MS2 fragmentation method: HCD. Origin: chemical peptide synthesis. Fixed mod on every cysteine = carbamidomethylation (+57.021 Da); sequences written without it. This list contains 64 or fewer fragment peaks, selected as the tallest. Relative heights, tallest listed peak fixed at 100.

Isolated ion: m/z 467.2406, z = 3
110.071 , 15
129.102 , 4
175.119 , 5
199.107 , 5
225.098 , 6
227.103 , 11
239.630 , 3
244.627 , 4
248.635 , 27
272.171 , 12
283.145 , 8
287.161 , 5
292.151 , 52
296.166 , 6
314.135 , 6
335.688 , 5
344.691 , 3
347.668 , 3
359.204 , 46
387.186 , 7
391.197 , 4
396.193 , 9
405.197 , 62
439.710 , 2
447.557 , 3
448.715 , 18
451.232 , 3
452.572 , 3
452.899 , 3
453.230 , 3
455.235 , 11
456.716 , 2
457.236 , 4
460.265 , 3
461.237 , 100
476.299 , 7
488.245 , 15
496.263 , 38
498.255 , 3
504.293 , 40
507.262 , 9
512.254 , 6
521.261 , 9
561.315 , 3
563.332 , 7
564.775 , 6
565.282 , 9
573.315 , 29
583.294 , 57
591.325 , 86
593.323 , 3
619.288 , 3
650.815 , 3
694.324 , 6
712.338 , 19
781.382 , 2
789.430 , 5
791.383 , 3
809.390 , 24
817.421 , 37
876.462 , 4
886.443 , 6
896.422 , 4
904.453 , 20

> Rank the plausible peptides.
RFTVSPESHSPR
Match probability: 99%
Other candidates: n/a

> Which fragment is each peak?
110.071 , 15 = imm. H
129.102 , 4 = unassigned
175.119 , 5 = y1+
199.107 , 5 = PE-CO internal
225.098 , 6 = SH internal
227.103 , 11 = PE internal
239.630 , 3 = y4-H2O++
244.627 , 4 = unassigned
248.635 , 27 = y4++
272.171 , 12 = y2+
283.145 , 8 = y5-H2O++
287.161 , 5 = b5-H2O++
292.151 , 52 = y5++
296.166 , 6 = b5++
314.135 , 6 = SPE internal
335.688 , 5 = b6-H2O++
344.691 , 3 = b6++
347.668 , 3 = y6-H2O++
359.204 , 46 = y3+
387.186 , 7 = unassigned
391.197 , 4 = unassigned
396.193 , 9 = y7-H2O++
405.197 , 62 = y7++
439.710 , 2 = y8-H2O++
447.557 , 3 = unassigned
448.715 , 18 = y8++
451.232 , 3 = unassigned
452.572 , 3 = unassigned
452.899 , 3 = unassigned
453.230 , 3 = unassigned
455.235 , 11 = unassigned
456.716 , 2 = unassigned
457.236 , 4 = unassigned
460.265 , 3 = unassigned
461.237 , 100 = precursor-H2O+++
476.299 , 7 = a4+
488.245 , 15 = unassigned
496.263 , 38 = y4+
498.255 , 3 = unassigned
504.293 , 40 = b4+
507.262 , 9 = unassigned
512.254 , 6 = b9-H2O++
521.261 , 9 = b9++
561.315 , 3 = unassigned
563.332 , 7 = a5+
564.775 , 6 = b10++
565.282 , 9 = y5-H2O+
573.315 , 29 = b5-H2O+
583.294 , 57 = y5+
591.325 , 86 = b5+
593.323 , 3 = unassigned
619.288 , 3 = unassigned
650.815 , 3 = unassigned
694.324 , 6 = y6-H2O+
712.338 , 19 = y6+
781.382 , 2 = unassigned
789.430 , 5 = a7+
791.383 , 3 = y7-H2O+
809.390 , 24 = y7+
817.421 , 37 = b7+
876.462 , 4 = a8+
886.443 , 6 = b8-H2O+
896.422 , 4 = y8+
904.453 , 20 = b8+